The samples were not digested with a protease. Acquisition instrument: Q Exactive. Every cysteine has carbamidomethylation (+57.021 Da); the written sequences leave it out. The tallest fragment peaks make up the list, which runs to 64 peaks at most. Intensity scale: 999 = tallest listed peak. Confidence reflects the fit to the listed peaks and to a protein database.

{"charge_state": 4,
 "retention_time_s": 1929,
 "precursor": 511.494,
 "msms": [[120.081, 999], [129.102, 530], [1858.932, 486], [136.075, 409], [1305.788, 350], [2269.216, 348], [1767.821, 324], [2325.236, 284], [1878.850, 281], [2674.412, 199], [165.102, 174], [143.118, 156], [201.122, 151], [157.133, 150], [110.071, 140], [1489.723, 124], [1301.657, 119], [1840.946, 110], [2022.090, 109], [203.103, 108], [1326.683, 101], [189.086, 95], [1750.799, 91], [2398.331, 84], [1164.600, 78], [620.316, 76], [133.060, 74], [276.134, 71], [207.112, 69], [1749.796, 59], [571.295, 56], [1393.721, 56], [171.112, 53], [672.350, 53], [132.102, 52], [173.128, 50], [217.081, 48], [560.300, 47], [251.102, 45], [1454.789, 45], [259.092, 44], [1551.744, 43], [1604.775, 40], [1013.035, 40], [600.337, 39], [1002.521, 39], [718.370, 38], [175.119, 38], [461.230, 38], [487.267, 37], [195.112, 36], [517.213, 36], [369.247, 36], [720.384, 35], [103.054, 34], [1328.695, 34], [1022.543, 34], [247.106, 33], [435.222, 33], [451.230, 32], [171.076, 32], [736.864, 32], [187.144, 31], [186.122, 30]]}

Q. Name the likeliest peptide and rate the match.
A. FQYDSTHGKFNGTVKAEN 0.99

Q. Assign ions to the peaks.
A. 110.071 is H immonium, 120.081 is F immonium, 133.060 is y(1), 136.075 is Y immonium, 276.134 is b(2), 461.230 is y(4), 560.300 is y(5), 718.370 is y(7), 736.864 is y(14)-NH3++, 1164.600 is y(11), 1301.657 is y(12), 1489.723 is y(14), 1604.775 is y(15), 1749.796 is y(16)-H2O, 1750.799 is y(16)-NH3, 1767.821 is y(16), 1878.850 is y(17)-NH3

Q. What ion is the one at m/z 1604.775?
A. m/z 1604.775 is y(15): the last 15 residues (DSTHGKFNGTVKAEN), charge 1+.

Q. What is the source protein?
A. Glyceraldehyde-3-phosphate dehydrogenase (Gapdh, P16858), residues 45 to 62; number of other genes with the same peptide: 2.

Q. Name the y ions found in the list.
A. y1, y4, y5, y7, y11, y12, y14, y15 and y16.

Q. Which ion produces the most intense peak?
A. The peak at m/z 120.081 comes from F immonium, that is, the immonium ion of phenylalanine.